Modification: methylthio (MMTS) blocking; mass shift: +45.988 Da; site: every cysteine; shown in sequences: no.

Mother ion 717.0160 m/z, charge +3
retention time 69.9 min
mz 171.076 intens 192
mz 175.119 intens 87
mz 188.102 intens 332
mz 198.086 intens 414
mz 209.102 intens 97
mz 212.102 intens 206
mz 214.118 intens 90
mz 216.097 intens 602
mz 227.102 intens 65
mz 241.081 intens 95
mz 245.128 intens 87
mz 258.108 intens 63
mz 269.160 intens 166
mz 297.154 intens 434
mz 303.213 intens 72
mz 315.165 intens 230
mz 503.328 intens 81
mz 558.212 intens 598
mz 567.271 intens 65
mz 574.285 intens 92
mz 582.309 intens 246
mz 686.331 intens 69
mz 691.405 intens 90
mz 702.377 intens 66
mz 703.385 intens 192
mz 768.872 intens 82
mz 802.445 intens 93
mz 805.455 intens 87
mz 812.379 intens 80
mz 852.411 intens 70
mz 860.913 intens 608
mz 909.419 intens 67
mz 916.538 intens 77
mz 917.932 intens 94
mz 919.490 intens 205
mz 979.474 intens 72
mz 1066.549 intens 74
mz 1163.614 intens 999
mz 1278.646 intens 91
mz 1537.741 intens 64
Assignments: a2 (188.102), b2-H2O (198.086), int NP (212.102), int VN (214.118), b2 (216.097), int PF (245.128), b3-H2O (297.154), y2 (303.213), b3 (315.165), y4 (503.328), int PSGSND (558.212), y10²⁺ (582.309), y6 (691.405), y14²⁺ (768.872), y7 (805.455), y15²⁺ (812.379), y16²⁺ (860.913), y17-NH3²⁺ (909.419), y17²⁺ (917.932), y8 (919.490), y9 (1066.549), y10 (1163.614), y11 (1278.646)
Assignment: NTVNPSGSNDPFNNSTSLRK
P(correct): 0.99
PTMs: none; Calculated mass: 2148.0196 Da; Precursor error: +3.1 ppm; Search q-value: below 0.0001; Protein match: Exocyst complex component EXO84 (EXO84, P38261); Position in protein: 156-175; Order not fixed by the main ion series: N1-T2, G7-N9, S15-T16, S17-L18, R19-K20

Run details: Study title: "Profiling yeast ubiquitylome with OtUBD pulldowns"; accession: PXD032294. Species sampled: Saccharomyces cerevisiae. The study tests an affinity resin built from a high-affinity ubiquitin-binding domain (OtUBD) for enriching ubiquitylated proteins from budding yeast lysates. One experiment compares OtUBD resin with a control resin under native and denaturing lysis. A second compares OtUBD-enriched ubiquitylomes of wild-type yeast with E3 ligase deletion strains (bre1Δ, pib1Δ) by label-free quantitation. Cleaved with trypsin. Data were collected on Q Exactive.